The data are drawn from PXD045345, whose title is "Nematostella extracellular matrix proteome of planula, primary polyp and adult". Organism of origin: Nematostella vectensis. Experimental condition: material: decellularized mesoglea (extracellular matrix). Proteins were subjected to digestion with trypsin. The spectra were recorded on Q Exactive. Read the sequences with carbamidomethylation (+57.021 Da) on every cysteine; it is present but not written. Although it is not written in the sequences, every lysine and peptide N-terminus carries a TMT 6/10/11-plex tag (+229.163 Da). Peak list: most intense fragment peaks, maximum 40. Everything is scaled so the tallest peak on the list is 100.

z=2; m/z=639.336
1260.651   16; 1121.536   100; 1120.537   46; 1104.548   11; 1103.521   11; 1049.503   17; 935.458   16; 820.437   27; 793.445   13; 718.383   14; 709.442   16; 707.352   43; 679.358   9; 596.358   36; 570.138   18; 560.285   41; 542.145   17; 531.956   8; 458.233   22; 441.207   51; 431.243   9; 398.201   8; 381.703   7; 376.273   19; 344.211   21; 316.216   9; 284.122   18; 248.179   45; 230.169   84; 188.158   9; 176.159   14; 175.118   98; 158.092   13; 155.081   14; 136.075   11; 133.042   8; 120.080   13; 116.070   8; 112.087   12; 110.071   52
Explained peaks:
y1 +R: 175.118
y4 +PGE: 458.233
y6 +FL: 718.383
b1 +N: 344.211
b2 +S: 431.243
b3 +E: 560.285
b4 +F: 707.352
b5 +L: 820.437
y1-NH3: 158.092
y4-NH3: 441.207
a1: 316.216
a4: 679.358
internal PGE: 284.122
immonium R-NH3: 112.087
immonium F: 120.080
whole tag: 230.169
Proposed peptide: NSEFLPGER (99%)
Modified residues: only the fixed ones; Formula: C53[13C]4H89N14[15N]O18; Monoisotopic mass: 1276.6615 Da; Explained intensity: 48%; Bond coverage: 6 of 8; Organism: Nematostella vectensis; Observed mass: 1276.657 Da